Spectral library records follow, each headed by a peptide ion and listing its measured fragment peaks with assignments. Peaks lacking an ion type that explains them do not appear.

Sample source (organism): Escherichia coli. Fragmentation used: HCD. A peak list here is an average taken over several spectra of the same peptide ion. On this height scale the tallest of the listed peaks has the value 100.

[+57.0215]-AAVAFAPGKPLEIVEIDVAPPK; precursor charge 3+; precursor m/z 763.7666
- 169.098: 3.6 = internal-AP
- 171.114: 6.1 = y3++
- 172.109: 76.2 = a2+
- 186.125: 14.1 = internal-GK
- 200.105: 98.9 = b2+
- 219.114: 4.3 = internal-AF
- 226.157: 2.8 = y2-H2O+
- 242.152: 3.3 = internal-AVA
- 244.167: 20.0 = y2+
- 271.179: 4.1 = a3+
- 283.179: 56.5 = internal-PGK
- 299.174: 51.1 = b3+
- 318.184: 6.8 = internal-VAF
- 323.212: 3.8 = y3-H2O+
- 341.221: 100.0 = y3+
- 354.215: 8.4 = internal-APGK
- 370.211: 34.6 = b4+
- 389.221: 4.5 = internal-AVAF
- 412.259: 10.3 = y4+
- 453.272: 5.5 = internal-PLEI
- 493.314: 4.8 = internal-PGKPL
- 511.328: 5.7 = y5+
- 517.280: 8.3 = b5+
- 588.314: 4.3 = b6+
- 622.360: 9.6 = internal-PGKPLE
- 626.354: 6.7 = y6+
- 627.349: 3.4 = y6+ iso1
- 681.387: 4.8 = internal-PLEIVE
- 739.442: 10.3 = y7+
- 851.494: 7.0 = y16++
- 868.489: 11.0 = y8+
- 967.555: 9.2 = b10+
- 1080.626: 6.9 = b11+
- 1191.666: 4.6 = b12-H2O+
- 1209.669: 6.6 = b12+
- 1210.690: 3.6 = b12+ iso1
- 1322.751: 3.2 = b13+
- 1419.818: 24.6 = y13+
- 1421.810: 5.5 = b14+
P(correct): 99%